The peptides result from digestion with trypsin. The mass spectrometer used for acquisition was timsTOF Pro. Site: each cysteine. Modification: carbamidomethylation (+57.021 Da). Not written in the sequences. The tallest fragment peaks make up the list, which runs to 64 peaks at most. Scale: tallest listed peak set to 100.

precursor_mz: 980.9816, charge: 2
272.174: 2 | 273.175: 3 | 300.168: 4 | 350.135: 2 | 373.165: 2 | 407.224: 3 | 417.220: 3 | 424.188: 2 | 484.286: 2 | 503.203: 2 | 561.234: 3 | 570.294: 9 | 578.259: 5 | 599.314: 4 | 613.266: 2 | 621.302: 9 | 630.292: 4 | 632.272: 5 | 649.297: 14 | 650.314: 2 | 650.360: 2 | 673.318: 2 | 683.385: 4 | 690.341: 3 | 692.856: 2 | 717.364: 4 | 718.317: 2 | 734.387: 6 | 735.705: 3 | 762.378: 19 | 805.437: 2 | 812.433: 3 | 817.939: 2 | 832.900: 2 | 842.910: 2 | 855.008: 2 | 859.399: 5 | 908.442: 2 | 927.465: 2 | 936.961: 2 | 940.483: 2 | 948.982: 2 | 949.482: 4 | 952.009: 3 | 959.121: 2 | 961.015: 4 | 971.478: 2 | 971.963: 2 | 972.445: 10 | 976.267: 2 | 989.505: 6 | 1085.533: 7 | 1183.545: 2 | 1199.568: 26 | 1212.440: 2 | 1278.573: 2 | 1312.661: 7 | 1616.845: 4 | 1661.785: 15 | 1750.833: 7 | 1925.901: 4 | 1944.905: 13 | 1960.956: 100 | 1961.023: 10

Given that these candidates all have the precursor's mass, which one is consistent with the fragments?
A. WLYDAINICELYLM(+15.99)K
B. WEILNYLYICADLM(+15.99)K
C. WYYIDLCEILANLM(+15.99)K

A

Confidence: 0.99
Explained peaks: 570.294 = y4, 683.385 = y5, 972.445 = y7, 1085.533 = y8, 1199.568 = y9, 1312.661 = y10, 1661.785 = y13, 300.168 = b2, 578.259 = b4, 649.297 = b5, 762.378 = b6, 989.505 = b8, 1278.573 = b10, 859.399 = b7-17, 272.174 = a2, 621.302 = a5, 734.387 = a6, 948.982 = p-64^2+, 971.963 = p-18^2+, 1960.956 = p, 350.135 = int. YDA, 424.188 = int. YLM(+15.99), 949.482 = p-64^2+ isotope